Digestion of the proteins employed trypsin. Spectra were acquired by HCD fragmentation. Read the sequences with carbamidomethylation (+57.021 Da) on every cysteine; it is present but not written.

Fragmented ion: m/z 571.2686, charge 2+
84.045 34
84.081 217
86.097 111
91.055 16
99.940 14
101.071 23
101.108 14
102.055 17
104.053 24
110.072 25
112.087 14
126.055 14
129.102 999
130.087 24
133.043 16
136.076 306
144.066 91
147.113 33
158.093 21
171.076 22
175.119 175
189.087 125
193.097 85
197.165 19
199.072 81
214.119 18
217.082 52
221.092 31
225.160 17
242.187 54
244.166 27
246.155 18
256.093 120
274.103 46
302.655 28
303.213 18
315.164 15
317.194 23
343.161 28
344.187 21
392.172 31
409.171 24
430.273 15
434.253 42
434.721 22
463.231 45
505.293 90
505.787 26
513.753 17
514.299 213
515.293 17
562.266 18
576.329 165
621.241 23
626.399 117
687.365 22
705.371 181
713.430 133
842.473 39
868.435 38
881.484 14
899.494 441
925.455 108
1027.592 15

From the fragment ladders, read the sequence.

The precursor appears at m/z 571.2686 with charge 2+; its neutral mass is 1140.523 Da.

Starting from water plus a proton (19.018), the y series reads from the C-terminus:
y1 175.119: +156.101 = R
y2 303.213: +128.094 = K
y3 434.253: +131.040 = M
y4 505.293: +71.040 = A
y5 576.329: +71.036 = A
y6 705.371: +129.042 = E
y7 868.435: +163.064 = Y
y8 925.455: +57.020 = G
What is left from the last y ion to MH+: 216.07 = a gap (could be D + T, or E + S, in either order)

b series (read from the N-terminus; start 1.007, a proton):
b2 217.082: +216.075 = a gap (could be D + T, or E + S, in either order)
b3 274.103: +57.021 = G

Putting the steps together: [gap 216.075]GYEAAMKR. This is not a full sequence.

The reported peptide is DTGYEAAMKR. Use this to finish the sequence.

The gap of 216.075 is DT, calculated 216.075.
The whole peptide comes to 1140.523 Da, against 1140.523 measured.

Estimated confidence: near certain, 99%
Fragment matches:
y1: 175.119
y2: 303.213
y3: 434.253
y4: 505.293
y5: 576.329
y6: 705.371
y7: 868.435
y7++: 434.721
y8: 925.455
y8++: 463.231
y9++: 513.753
b2: 217.082
b3: 274.103
y1-NH3: 158.093
y6-H2O: 687.365
y6-H2O++: 344.187
b2-H2O: 199.072
b3-H2O: 256.093
a2: 189.087
p-H2O++: 562.266
Imm-E-H2O: 84.045
Imm-K-NH3: 84.081
Imm-K: 101.108
Imm-E: 102.055
Imm-M: 104.053
Imm-R-NH3: 112.087
Imm-Y: 136.076
Another precursor seems to contribute: IKGESPVIAAR/2 at m/z 570.84, with b2 242.187, y2 246.155, y3 317.194, y6 626.399, y7 713.430, y8 842.473, y9 899.494, y10 1027.592